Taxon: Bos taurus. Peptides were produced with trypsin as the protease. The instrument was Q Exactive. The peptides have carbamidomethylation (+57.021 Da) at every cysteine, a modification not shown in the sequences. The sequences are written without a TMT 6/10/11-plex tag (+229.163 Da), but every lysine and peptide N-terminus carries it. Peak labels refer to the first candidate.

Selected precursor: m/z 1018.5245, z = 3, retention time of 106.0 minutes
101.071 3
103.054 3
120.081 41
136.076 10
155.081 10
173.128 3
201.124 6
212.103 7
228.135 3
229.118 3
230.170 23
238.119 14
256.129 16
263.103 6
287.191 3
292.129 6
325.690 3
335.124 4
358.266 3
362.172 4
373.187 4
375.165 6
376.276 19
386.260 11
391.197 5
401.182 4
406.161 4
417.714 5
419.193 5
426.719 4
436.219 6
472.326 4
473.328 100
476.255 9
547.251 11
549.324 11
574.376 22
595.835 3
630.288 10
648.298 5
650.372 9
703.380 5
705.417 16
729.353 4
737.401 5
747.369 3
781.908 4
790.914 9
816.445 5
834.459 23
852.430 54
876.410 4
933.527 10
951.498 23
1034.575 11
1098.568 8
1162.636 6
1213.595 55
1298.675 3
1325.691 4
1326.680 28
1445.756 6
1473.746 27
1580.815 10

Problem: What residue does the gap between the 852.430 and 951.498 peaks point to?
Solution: The residue mass of valine (V) is 99.068, which matches the gap of 99.068.

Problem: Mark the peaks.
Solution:
ion	m/z
y1 +K	376.276
y2 +P	473.328
y3 +T	574.376
y4 +M	705.417
y5 +E	834.459
y6 +V	933.527
y7 +T	1034.575
y8 +Q	1162.636
y9 +Y	1325.691
y12 +PGT	1580.815
y12^2	790.914
b1 +G	287.191
b2 +V	386.260
b3 +Y	549.324
b4 +T	650.372
b5 +S	737.401
b6 +D	852.430
b7 +V	951.498
b8 +F	1098.568
b9 +D	1213.595
b10 +L	1326.680
b11 +F	1473.746
y5-H2O	816.445
y12-H2O^2	781.908
a2	358.266
a10	1298.675
a11	1445.756
internal-PG	155.081
internal-TV-CO	173.128
internal-TV	201.124
internal-DL	229.118
internal-PGT-H2O	238.119
internal-PGT	256.129
internal-FD	263.103
internal-YQ	292.129
internal-DVF	362.172
internal-PGTY	419.193
internal-PGTYQ	547.251
internal-PGTYQT	648.298
Imm-Q	101.071
Imm-F	120.081
Imm-Y	136.076
tag ion	230.170

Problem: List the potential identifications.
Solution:
1) GVYTSDVFDLFPGTYQTVEMTPK: 0.99

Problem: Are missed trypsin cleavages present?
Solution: There are none.

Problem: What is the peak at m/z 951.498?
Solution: The annotation at m/z 951.498 is b7, which stands for the first 7 residues (GVYTSDV), charge 1+.

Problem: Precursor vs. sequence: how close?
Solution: By calculation the m/z is 1018.5243, which means an error of +0.2 ppm.